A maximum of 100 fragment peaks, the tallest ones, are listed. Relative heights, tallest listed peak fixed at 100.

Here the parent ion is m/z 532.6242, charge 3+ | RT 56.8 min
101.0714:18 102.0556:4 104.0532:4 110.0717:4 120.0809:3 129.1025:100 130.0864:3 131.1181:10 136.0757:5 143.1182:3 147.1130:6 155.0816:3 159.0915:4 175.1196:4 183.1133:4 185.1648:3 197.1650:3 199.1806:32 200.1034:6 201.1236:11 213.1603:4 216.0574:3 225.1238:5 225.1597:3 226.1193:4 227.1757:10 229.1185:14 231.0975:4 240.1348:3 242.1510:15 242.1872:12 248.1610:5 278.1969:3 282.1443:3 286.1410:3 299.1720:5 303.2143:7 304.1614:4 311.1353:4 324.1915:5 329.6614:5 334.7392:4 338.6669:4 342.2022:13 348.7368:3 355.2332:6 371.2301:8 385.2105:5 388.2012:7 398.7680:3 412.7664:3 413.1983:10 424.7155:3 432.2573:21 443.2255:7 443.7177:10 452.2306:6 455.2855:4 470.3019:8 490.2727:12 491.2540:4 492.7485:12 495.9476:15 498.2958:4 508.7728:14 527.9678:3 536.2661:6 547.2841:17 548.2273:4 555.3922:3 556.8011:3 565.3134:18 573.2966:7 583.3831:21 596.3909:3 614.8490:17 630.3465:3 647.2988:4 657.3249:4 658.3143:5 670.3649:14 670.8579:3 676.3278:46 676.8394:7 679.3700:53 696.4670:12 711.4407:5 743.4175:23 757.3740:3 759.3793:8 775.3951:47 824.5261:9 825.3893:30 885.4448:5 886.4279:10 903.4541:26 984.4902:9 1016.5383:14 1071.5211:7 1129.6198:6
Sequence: IIQAVSPQWSTHTK
Certainty: 0.99
Formula: C72H114N20O21
Theoretical neutral mass: 1594.8467 Da
Mass error: +2.5 ppm
Protein: Somatomedin-B and thrombospondin type-1 domain-containing protein (Sbspon, Q3UPR9)
Position in protein: 151-164
Protein's organism: Mus musculus
Observed mass: 1594.851 Da
Residues the ladder does not order: A4-V5, P7-Q8, S10-H12
Fragment matches:
Q immonium: 101.0714
H immonium: 110.0717
y1-H2O: 129.1025
y1-NH3: 130.0864
y1: 147.1130
W immonium: 159.0915
a2: 199.1806
b2: 227.1757
y2: 248.1610
b3: 355.2332
y8²⁺: 492.7485
y9²⁺: 536.2661
y5: 573.2966
y12-NH3²⁺: 676.8394
y6: 759.3793
y8: 984.4902
y9: 1071.5211

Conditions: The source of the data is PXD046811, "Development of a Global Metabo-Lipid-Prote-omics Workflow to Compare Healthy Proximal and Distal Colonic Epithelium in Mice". Species: Mus musculus. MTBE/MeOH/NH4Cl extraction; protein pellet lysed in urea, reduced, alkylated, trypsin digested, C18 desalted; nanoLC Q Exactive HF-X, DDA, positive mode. The peptides come from proteins digested with trypsin. Precursors were fragmented using HCD; instrument: Q Exactive HF-X.